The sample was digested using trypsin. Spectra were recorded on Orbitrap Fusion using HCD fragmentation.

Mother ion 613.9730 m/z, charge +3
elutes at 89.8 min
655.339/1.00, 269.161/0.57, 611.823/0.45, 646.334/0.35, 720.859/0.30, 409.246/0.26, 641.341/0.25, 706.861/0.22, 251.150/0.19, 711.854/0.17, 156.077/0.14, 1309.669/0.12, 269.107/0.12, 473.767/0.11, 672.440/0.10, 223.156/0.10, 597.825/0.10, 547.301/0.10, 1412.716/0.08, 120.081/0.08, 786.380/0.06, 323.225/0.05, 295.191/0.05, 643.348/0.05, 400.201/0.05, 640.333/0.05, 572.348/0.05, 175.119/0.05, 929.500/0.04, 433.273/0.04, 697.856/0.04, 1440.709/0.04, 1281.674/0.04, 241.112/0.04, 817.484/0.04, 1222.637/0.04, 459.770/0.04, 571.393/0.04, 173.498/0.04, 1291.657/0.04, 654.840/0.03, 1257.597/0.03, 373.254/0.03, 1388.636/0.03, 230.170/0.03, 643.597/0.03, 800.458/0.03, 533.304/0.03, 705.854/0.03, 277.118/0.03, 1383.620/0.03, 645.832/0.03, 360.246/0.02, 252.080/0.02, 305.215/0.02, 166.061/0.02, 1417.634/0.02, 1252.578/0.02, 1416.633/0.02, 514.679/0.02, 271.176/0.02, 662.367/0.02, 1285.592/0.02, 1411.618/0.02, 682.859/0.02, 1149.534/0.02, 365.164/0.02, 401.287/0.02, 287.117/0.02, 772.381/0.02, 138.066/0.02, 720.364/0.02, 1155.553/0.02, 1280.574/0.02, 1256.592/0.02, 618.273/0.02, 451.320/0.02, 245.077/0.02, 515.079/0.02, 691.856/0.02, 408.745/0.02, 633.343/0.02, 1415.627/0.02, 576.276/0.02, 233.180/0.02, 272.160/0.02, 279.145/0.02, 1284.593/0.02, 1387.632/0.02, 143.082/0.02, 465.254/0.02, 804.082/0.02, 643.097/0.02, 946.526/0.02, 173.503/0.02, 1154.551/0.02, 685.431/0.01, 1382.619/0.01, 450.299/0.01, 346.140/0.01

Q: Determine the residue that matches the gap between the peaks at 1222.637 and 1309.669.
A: The difference is 87.032, which corresponds to serine (S), residue mass 87.032.

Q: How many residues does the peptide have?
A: Peptide length = 12 residues.

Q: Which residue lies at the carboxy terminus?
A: Residue: leucine or isoleucine (L/I).

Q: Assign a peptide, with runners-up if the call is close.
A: [+304.2071]-QRIDEFESMMHL
Confidence: very high
Other possibilities: none

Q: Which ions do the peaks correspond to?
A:
imm(F): 120.081
internal MH-CO: 241.112
internal DE: 245.077
y2-H2O: 251.150
internal MH: 269.107
y2: 269.161
internal EF: 277.118
b2++: 295.191
intact tag: 305.215
y3: 400.201
b4++: 409.246
b1: 433.273
b5-NH3++: 465.254
b5++: 473.767
b6++: 547.301
b2-NH3: 572.348
b7++: 611.823
y5: 618.273
b8-H2O++: 646.334
b8++: 655.339
b3-NH3: 685.431
b9-H2O++: 711.854
b9++: 720.859
b10++: 786.380
b4-NH3: 800.458
b4: 817.484
b5-NH3: 929.500
b5: 946.526
b7: 1222.637
a8: 1281.674
b8-H2O: 1291.657
b8: 1309.669
a9: 1412.716
b9: 1440.709

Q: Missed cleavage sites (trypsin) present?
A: Total missed: 1 (after R2).